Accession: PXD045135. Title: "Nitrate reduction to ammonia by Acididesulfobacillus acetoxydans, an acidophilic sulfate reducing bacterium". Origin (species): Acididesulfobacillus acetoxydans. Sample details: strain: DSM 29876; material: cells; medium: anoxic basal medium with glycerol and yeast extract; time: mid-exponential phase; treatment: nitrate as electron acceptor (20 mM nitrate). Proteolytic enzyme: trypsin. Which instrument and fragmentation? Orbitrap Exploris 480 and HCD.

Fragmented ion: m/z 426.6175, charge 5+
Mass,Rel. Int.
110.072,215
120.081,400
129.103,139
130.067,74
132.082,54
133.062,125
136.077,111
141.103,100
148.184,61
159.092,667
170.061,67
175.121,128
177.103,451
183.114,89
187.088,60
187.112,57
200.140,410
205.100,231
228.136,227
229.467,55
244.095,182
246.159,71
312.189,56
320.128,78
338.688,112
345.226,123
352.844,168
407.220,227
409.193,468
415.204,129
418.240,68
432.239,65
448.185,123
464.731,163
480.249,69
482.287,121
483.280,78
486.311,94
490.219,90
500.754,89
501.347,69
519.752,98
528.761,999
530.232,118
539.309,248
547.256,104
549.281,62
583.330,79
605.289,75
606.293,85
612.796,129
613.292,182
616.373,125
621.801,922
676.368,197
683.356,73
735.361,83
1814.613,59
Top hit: GFDQVINIWGADHHGHVAR (confidence 99%)
Modified residues: none
Monoisotopic mass: 2128.0351 Da
Intensity explained: 72%
Backbone bonds with an ion: 15 of 18
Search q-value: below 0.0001
Protein: Arginine--tRNA ligase (argS, A0A8S0W6D8)
Neutral mass: 2128.051 Da
Assignments: 528.761 y10(2+) | 621.801 y11(2+) | 159.092 immonium W | 177.103 a2 | 200.140 int. QV-28 | 120.081 immonium F | 539.309 y5 | 205.100 b2 | 228.136 int. QV | 407.220 y7(2+) | 110.072 immonium H | 676.368 y6 | 244.095 int. DQ | 613.292 y11-17(2+) | 352.844 y10(3+) | 464.731 y8(2+) | 612.796 y11-18(2+) | 175.121 y1 | 345.226 y3 | 448.185 b4 | 482.287 y4 | 530.232 b5-17 | 338.688 y6(2+) | 547.256 b5 | 519.752 y10-18(2+) | 735.361 y13(2+) | 320.128 b3 | 246.159 y2 | 187.088 b2-18